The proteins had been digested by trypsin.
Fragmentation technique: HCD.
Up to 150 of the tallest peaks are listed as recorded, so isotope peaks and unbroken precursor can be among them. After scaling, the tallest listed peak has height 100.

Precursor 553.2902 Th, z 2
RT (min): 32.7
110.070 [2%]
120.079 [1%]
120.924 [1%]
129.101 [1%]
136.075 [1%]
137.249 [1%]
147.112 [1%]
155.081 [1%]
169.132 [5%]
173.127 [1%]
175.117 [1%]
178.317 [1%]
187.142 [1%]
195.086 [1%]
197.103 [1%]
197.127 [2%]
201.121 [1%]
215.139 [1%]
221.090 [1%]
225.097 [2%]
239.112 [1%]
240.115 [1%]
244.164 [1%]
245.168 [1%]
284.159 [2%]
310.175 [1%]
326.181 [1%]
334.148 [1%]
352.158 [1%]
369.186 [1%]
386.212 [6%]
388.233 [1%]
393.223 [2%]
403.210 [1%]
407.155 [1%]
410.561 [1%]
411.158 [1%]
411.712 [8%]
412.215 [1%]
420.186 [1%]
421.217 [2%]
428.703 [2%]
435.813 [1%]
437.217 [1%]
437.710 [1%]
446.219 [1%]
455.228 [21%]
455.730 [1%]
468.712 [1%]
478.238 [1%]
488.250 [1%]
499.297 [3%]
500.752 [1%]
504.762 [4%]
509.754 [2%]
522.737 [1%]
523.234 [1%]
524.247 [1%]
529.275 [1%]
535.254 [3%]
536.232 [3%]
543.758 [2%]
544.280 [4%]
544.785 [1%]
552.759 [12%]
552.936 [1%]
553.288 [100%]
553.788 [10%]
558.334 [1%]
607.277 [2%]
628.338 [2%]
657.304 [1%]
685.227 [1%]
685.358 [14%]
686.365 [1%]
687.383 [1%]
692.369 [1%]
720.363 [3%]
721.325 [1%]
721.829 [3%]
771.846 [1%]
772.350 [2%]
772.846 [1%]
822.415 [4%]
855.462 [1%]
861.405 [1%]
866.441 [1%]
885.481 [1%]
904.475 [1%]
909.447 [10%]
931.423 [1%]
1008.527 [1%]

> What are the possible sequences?
PVSHGEIPGGR
Confidence in the match: very high, 99%

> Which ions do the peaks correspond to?
110.070 immonium H, 155.081 int(PG), 169.132 a2+, 175.117 y1+, 195.086 int(HG), 197.103 int(SH-CO), 197.127 b2+, 225.097 int(SH), 284.159 b3+, 369.186 y4-NH3+, 386.212 y4+, 393.223 a4+, 403.210 b4-H2O+, 411.158 int(SHGE), 411.712 y8++, 412.215 y8++ isotope, 421.217 b4+, 446.219 y9-H2O++, 455.228 y9++, 455.730 y9++ isotope, 478.238 b5+, 499.297 y5+, 504.762 y10++, 544.280 parent-H2O++, 544.785 parent-H2O++ isotope, 553.288 parent++, 553.788 parent++ isotope, 607.277 b6+, 628.338 y6+, 685.358 y7+, 686.365 y7+ isotope, 692.369 a7+, 720.363 b7+, 822.415 y8+, 909.447 y9+

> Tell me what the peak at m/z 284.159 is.
The ion at m/z 284.159 is b3+, corresponding to the first 3 residues (PVS), charge 1+.

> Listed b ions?
b2, b3, b4, b5, b6 and b7.

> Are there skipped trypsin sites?
It has none.

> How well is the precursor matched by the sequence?
Expected m/z 553.2911; deviation -1.6 ppm.